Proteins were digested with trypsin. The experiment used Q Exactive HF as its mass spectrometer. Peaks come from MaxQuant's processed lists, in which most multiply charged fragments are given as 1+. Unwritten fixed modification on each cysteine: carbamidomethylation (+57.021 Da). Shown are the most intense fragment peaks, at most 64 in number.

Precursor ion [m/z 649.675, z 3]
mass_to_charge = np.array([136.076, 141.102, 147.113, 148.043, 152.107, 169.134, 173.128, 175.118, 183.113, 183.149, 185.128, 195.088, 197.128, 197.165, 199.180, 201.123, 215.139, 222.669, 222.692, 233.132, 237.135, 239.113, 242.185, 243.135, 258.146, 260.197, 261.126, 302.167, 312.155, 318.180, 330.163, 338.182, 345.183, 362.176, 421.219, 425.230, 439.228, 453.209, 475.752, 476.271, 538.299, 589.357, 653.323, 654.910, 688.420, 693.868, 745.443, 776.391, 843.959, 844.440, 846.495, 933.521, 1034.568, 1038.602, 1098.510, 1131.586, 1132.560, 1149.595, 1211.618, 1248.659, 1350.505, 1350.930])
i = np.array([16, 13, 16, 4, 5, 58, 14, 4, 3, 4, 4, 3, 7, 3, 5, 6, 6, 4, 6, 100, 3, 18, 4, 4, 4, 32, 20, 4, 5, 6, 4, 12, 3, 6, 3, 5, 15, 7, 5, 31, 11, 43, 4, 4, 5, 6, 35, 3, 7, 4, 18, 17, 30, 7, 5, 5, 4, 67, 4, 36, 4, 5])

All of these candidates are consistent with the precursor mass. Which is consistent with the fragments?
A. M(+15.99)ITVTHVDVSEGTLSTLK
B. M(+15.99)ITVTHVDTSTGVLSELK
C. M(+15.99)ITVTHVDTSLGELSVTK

B, that is, M(+15.99)ITVTHVDTSTGVLSELK.

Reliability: 0.99
Peak annotations:
- 147.113: y1 +K
- 260.197: y2 +L
- 476.271: y4 +SE
- 589.357: y5 +L
- 688.420: y6 +V
- 745.443: y7 +G
- 846.495: y8 +T
- 933.521: y9 +S
- 1034.568: y10 +T
- 1149.595: y11 +D
- 1248.659: y12 +V
- 843.959: y16 2+
- 261.126: b2 +M(+15.99)I
- 362.176: b3 +T
- 242.185: y2-H2O
- 1131.586: y11-H2O
- 1132.560: y11-NH3
- 197.128: b2-CH4SO
- 233.132: a2
- 173.128: internal TV-CO
- 183.113: internal TV-H2O
- 201.123: internal TV
- 215.139: internal IT
- 237.135: internal HV
- 239.113: internal TH
- 243.135: internal EL
- 258.146: internal TGV
- 312.155: internal LSE-H2O
- 330.163: internal LSE
- 338.182: internal VTH
- 439.228: internal TVTH
- 453.209: internal THVD